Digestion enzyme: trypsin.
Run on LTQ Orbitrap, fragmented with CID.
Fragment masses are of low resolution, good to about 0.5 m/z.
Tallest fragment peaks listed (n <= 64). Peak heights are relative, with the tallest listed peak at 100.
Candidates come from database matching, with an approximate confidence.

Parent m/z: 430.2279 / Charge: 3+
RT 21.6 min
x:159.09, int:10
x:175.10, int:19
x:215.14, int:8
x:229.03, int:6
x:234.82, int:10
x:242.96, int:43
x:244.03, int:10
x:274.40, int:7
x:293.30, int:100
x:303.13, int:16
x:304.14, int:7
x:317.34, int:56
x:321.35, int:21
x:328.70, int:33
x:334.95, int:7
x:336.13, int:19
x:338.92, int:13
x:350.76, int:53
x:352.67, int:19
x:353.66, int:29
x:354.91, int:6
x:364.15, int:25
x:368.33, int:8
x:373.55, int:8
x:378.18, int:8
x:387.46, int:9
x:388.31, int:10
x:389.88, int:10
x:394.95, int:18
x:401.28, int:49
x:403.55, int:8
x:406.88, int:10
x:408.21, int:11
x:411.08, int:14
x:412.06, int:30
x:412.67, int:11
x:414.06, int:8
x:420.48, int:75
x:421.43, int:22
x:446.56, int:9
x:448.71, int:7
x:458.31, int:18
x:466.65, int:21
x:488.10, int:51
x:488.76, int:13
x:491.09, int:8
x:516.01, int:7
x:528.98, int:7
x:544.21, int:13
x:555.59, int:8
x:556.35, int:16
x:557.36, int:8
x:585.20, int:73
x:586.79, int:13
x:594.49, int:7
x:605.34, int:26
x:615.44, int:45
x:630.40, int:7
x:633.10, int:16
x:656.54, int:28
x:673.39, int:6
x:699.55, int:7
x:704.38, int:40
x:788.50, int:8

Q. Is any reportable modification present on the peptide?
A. No, nothing to report.

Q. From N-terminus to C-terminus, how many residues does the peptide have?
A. 12 residues long.

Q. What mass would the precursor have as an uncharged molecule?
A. Result 1287.662 Da; calc: (m/z − 1.00728) × 3.

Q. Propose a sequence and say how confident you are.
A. NGKTSPASKDQR
P(correct): 85%
Other candidates: something unlisted 15%

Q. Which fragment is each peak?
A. y1 +R 175.10 | y2 +Q 303.13 | y5(2+) +SKD 317.34 | y6 +A 704.38 | y6(2+) 352.67 | b5 488.10 | b6 +P 585.20 | b6(2+) 293.30 | b7(2+) +A 328.70 | b4 or y7(2+) 401.28

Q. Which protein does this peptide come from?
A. BMP-2-inducible protein kinase (BMP2K, Q9NSY1), residues 711 to 722.

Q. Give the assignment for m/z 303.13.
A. Peak at m/z 303.13, assigned y2: the last 2 residues (QR), charge 1+.

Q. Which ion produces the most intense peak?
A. Identity of m/z 293.30: b6(2+) - the first 6 residues (NGKTSP), charge 2+.